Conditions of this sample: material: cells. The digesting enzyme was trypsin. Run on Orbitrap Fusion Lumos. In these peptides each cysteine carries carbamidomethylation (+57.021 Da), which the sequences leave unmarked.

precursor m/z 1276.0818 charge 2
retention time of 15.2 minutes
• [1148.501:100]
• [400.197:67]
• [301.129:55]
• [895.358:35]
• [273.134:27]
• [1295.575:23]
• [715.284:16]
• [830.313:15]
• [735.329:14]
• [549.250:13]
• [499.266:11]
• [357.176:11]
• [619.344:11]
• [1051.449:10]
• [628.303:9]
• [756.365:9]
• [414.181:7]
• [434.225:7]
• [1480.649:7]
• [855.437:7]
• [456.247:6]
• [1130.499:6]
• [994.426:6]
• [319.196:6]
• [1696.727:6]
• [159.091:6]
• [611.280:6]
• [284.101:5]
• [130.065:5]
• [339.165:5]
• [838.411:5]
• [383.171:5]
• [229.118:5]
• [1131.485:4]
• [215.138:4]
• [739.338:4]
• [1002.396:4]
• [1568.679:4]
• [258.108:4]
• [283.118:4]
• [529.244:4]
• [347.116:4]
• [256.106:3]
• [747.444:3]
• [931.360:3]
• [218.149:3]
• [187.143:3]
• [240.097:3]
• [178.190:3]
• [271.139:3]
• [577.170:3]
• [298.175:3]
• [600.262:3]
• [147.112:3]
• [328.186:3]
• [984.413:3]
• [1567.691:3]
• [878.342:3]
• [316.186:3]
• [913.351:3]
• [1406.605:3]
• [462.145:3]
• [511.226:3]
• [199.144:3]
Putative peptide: NWVVEQVESGQFPGVCWDDTAK (confidence 0.99)
PTMs: only the fixed ones | Molecular formula: C113H163N29O37S | Mass error: +0.2 ppm | Measured neutral mass: 2550.149 Da | Stretches of unproven order: N1-W2, G10-Q11
Labelled peaks:
147.112 → y1
159.091 → immonium W
199.144 → internal-VV
218.149 → y2
229.118 → internal-VE
240.097 → internal-EQ-H2O
258.108 → internal-EQ
273.134 → a2
283.118 → b2-H2O
284.101 → b2-NH3
301.129 → b2
319.196 → y3
328.186 → internal-VVE
339.165 → internal-VEQ-H2O
347.116 → internal-CW
357.176 → internal-VEQ
383.171 → b3-NH3
400.197 → b3
414.181 → internal-PGVC
434.225 → y4
456.247 → internal-VVEQ
462.145 → internal-CWD
499.266 → b4
549.250 → y5
577.170 → internal-CWDD
600.262 → internal-PGVCW
611.280 → b5-NH3
628.303 → b5
715.284 → internal-PGVCWD
735.329 → y6
739.338 → b6-NH3
756.365 → b6
838.411 → b7-NH3
855.437 → b7
895.358 → y7
994.426 → y8
1051.449 → y9
1130.499 → y10-H2O
1131.485 → y10-NH3
1148.501 → y10
1295.575 → y11
1406.605 → y12-NH3
1480.649 → y13
1567.691 → y14
1696.727 → y15